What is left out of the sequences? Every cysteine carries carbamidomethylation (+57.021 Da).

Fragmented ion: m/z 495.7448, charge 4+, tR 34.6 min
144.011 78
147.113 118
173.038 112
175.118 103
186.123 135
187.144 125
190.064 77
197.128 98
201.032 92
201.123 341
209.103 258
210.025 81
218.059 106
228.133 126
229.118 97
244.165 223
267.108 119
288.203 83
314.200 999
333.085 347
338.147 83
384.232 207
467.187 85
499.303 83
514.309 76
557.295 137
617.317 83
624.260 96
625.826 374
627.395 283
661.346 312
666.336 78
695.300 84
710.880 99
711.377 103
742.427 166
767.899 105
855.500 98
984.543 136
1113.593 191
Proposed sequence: CGDLNVAHEEIDLRNPK (confident, 99%)
Modified residues: only the fixed ones | Precursor mass error: -1.5 ppm | Taxon: Homo sapiens | Residues whose order the peaks leave open: C1-G2, R14-N15
Interpreted peaks: y(1) at 147.113, y(2) at 244.165, y(4) at 514.309, y(5) at 627.395, y(5)²⁺ at 314.200, y(6) at 742.427, y(7) at 855.500, y(8) at 984.543, y(9) at 1113.593, y(9)²⁺ at 557.295, y(10)²⁺ at 625.826, y(11)²⁺ at 661.346, y(12)²⁺ at 710.880, y(13)²⁺ at 767.899, b(2) at 218.059, b(3) at 333.085, y(10)-NH3²⁺ at 617.317, a(2) at 190.064, DL-CO internal at 201.123, AH internal at 209.103, LN internal at 228.133, DL internal at 229.118, HE internal at 267.108, AHE internal at 338.147, LRN internal at 384.232, AHEE internal at 467.187, y(12)²⁺ M+1 at 711.377

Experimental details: Source species: Homo sapiens. Sample details: clinical group: rheumatoid arthritis; material: CD4+ T cells; method: LC-MS/MS Q Exactive. Fragmented by HCD.